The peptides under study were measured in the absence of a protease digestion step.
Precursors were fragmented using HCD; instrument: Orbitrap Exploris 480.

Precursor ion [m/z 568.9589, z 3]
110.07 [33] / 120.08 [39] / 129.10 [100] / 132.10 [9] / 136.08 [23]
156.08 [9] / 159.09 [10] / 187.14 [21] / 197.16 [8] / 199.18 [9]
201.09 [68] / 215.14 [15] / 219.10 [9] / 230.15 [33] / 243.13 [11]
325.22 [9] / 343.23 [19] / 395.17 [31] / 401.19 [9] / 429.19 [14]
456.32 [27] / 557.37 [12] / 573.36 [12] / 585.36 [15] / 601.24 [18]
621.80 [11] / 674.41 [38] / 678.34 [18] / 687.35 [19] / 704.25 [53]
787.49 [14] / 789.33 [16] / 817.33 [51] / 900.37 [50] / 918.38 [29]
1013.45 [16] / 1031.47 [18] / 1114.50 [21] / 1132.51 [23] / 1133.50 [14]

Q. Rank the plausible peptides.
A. SGFHGDCLTLTKIIEA
ID confidence: 0.99

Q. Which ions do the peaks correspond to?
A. 110.07 is immonium H | 120.08 is immonium F | 187.14 is int LT-CO | 201.09 is y2-H2O | 215.14 is int LT | 219.10 is y2 | 230.15 is int TK | 243.13 is int IE | 325.22 is int LTK-H2O | 343.23 is int LTK | 401.19 is a4 | 429.19 is b4 | 456.32 is int LTKI | 573.36 is y5 | 601.24 is b6 | 621.80 is b12-H2O++ | 674.41 is y6 | 678.34 is b13-H2O++ | 687.35 is b13++ | 704.25 is b7 | 787.49 is y7 | 789.33 is a8 | 817.33 is b8 | 900.37 is b9-H2O | 918.38 is b9 | 1013.45 is b10-H2O | 1031.47 is b10 | 1114.50 is b11-H2O | 1132.51 is b11